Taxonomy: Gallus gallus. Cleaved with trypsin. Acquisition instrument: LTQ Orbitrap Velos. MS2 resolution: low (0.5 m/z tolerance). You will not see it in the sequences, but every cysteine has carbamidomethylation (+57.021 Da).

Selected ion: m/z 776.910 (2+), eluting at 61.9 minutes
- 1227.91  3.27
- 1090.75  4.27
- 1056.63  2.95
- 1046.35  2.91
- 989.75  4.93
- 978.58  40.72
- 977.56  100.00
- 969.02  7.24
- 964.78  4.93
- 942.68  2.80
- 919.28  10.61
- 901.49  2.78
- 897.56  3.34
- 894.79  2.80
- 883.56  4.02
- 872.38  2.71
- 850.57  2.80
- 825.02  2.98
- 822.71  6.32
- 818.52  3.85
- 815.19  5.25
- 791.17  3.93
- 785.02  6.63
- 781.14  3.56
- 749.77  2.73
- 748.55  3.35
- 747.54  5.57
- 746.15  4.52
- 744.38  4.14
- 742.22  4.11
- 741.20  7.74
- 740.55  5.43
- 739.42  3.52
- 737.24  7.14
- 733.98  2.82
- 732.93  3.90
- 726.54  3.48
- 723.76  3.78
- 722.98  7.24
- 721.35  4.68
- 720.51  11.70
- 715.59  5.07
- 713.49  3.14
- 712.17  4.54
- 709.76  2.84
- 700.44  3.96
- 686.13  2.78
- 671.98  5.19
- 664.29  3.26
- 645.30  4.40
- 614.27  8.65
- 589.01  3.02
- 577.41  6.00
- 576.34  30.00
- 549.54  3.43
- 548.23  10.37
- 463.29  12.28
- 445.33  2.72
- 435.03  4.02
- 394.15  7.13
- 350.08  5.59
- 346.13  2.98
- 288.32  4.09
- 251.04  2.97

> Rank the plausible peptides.
* IPDHIPQYTAELR, probability 99%

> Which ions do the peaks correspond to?
288.32 y(2), 445.33 b(4)-H2O, 463.29 b(4), 548.23 a(5), 576.34 b(5), 577.41 b(5) isotope, 614.27 y(10)++, 720.51 y(12)++, 977.56 y(8), 978.58 y(8) isotope, 1090.75 y(9)